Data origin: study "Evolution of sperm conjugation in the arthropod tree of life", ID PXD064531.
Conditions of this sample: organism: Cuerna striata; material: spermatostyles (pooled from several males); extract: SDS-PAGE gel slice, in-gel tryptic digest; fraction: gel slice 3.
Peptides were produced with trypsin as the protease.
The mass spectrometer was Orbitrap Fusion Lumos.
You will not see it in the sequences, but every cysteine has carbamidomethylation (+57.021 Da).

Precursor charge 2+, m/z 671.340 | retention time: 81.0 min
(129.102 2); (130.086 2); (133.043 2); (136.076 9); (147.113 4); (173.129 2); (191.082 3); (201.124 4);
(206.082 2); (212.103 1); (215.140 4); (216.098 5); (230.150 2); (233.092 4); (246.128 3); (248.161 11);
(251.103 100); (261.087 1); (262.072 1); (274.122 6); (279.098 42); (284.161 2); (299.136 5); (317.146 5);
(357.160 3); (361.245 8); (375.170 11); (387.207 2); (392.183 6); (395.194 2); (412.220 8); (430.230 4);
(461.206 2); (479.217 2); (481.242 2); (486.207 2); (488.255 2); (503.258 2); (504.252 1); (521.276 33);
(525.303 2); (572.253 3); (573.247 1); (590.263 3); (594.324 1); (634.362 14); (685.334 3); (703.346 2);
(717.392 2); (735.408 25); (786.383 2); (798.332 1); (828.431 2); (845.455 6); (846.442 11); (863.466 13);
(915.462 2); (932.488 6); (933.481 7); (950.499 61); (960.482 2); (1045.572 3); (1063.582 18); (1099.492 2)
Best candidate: DYLSQTICLTK (99%)
Calculated mass: 1340.6646 Da
Share of listed intensity explained: 89%
Backbone bonds with an ion: 9 of 10
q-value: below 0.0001
Source protein: Uncharacterized protein (g.36718, A0A1B6GTQ0)
Neutral mass: 1340.665 Da
Stretches of unproven order: D1-Y2
Marked peaks:
(129.102 2) = y1-H2O+; (130.086 2) = y1-NH3+; (133.043 2) = immonium C(cam); (136.076 9) = immonium Y; (147.113 4) = y1+; (173.129 2) = LS-CO internal; (191.082 3) = unknown; (201.124 4) = LS internal;
(206.082 2) = unknown; (212.103 1) = unknown; (215.140 4) = TI internal; (216.098 5) = SQ internal; (230.150 2) = y2-H2O+; (233.092 4) = unknown; (246.128 3) = IC-CO internal; (248.161 11) = y2+;
(251.103 100) = a2+; (261.087 1) = b2-H2O+; (262.072 1) = unknown; (274.122 6) = IC internal; (279.098 42) = b2+; (284.161 2) = unknown; (299.136 5) = SQT-H2O internal; (317.146 5) = SQT internal;
(357.160 3) = TIC-H2O internal; (361.245 8) = y3+; (375.170 11) = TIC internal; (387.207 2) = ICL internal; (392.183 6) = b3+; (395.194 2) = unknown; (412.220 8) = unknown; (430.230 4) = LSQT internal;
(461.206 2) = b4-H2O+; (479.217 2) = b4+; (481.242 2) = unknown; (486.207 2) = unknown; (488.255 2) = TICL internal; (503.258 2) = unknown; (504.252 1) = y4-NH3+; (521.276 33) = y4+;
(525.303 2) = unknown; (572.253 3) = unknown; (573.247 1) = unknown; (590.263 3) = unknown; (594.324 1) = unknown; (634.362 14) = y5+; (685.334 3) = unknown; (703.346 2) = unknown;
(717.392 2) = y6-H2O+; (735.408 25) = y6+; (786.383 2) = unknown; (798.332 1) = unknown; (828.431 2) = unknown; (845.455 6) = y7-H2O+; (846.442 11) = y7-NH3+; (863.466 13) = y7+;
(915.462 2) = unknown; (932.488 6) = y8-H2O+; (933.481 7) = y8-NH3+; (950.499 61) = y8+; (960.482 2) = unknown; (1045.572 3) = y9-H2O+; (1063.582 18) = y9+; (1099.492 2) = unknown